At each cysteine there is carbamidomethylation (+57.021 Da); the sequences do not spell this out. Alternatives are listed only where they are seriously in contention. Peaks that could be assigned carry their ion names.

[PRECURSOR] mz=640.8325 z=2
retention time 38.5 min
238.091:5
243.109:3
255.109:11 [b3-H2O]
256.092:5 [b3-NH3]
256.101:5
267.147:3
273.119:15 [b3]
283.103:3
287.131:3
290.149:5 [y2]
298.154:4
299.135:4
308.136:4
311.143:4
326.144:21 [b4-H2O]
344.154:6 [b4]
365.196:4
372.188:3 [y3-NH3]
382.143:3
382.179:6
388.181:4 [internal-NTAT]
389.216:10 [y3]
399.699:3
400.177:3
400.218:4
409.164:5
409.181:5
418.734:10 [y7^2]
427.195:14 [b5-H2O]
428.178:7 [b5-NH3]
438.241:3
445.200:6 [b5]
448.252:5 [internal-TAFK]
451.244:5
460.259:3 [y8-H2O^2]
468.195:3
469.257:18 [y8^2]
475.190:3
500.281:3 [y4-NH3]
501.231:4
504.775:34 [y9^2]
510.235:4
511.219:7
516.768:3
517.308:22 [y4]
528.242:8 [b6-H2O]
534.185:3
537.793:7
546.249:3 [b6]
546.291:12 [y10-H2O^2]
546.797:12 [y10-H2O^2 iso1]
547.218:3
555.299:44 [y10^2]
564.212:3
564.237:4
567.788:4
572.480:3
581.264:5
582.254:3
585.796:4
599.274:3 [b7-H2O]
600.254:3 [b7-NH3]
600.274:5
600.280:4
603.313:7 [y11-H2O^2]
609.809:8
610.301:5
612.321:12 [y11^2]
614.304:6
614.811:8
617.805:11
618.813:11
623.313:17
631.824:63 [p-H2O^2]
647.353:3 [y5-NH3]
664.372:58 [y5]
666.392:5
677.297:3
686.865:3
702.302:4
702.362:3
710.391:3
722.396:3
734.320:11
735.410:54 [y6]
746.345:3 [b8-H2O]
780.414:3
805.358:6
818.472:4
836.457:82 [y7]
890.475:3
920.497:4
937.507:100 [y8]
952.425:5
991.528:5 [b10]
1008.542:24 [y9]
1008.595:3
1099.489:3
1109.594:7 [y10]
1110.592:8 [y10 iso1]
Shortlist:
* GNTATTAFKVDR: secure
Mods: none
Elemental formula: C54H89N17O19
Precursor error: -1.3 ppm
Backbone bonds with an ion: 10 of 11
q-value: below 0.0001
Observed mass: 1279.650 Da

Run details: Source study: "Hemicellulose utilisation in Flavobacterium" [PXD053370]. Taxon: Flavobacterium sp. F52. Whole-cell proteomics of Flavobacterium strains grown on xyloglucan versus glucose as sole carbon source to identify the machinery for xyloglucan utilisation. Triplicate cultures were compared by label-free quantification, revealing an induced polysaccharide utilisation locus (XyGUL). Cultures harvested at mid-late growth, lysed by boiling in LDS buffer, single SDS-PAGE gel band excised, reduced/alkylated, trypsin digested; nanoLC-ESI-MS/MS on Orbitrap Fusion, 60 min gradient, 25 cm column; MaxQuant LFQ. Experimental condition: material: whole cells; medium: minimal A medium with glucose. Cleavage enzyme: trypsin. Instrument for these spectra: Orbitrap Fusion.